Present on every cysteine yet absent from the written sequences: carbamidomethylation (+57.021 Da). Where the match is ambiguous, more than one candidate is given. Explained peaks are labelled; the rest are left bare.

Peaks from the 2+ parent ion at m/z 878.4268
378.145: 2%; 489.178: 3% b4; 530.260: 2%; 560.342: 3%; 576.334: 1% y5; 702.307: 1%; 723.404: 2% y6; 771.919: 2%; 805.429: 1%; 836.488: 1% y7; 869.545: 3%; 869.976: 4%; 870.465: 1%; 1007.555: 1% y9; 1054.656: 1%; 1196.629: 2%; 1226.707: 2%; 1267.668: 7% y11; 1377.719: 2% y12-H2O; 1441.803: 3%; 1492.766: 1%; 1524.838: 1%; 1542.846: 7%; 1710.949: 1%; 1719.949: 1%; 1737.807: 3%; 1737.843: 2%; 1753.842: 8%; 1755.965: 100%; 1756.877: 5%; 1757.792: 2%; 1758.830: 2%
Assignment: MDNQPYGNLFTTVQK
Probability correct: 0.90
Calculated monoisotopic mass: 1754.8298 Da
Mass error: +5.3 ppm
Matched intensity: 10%
Bond coverage: 5 of 14
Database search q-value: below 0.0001
Order taken from the database: M1-Q4, P5-Y6, G7-N8, T11-K15

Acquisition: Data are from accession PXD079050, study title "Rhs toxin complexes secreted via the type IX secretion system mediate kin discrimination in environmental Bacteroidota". Organism of origin: Chryseobacterium nematophagum. The sample: material: culture supernatant (secreted proteins); time: overnight culture; extract: TCA precipitation. Protein cleavage by trypsin. Instrument | timsTOF HT.